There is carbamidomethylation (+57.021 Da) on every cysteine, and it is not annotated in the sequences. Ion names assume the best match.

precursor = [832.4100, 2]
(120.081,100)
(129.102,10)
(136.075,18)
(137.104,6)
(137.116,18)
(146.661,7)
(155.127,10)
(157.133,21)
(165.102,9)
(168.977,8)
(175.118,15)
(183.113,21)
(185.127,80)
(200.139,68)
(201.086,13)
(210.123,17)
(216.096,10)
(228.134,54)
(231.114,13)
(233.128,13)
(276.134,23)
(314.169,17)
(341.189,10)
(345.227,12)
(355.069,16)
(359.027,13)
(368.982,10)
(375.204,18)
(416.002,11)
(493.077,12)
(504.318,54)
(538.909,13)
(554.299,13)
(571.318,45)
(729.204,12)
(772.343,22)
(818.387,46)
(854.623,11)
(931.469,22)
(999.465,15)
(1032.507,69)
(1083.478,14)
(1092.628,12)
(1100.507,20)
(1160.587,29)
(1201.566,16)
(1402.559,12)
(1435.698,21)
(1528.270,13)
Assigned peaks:
120.081 → immonium F
175.118 → y(1)
200.139 → a(2)
210.123 → b(2)-H2O
228.134 → b(2)
276.134 → internal FQ
345.227 → y(3)
375.204 → b(3)
554.299 → y(5)-NH3
571.318 → y(5)
818.387 → y(7)
931.469 → y(8)
1032.507 → y(9)
1160.587 → y(10)
1435.698 → y(12)
Peptide call: QVFQQTISCPEGLR at M+1 (confidence 0.45); else QVFQ[+0.9840]QTISCPEGLR (confidence 0.40)
The extra dalton could be deamidation or an isotope peak.
Species: Homo sapiens

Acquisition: Material from Homo sapiens was analysed. Conditions of this sample: material: ectopic endometriotic stromal cells; method: SILAC spike-in standard, Q Exactive LC-MS/MS. The peptides result from digestion with trypsin. Fragmentation mode: HCD.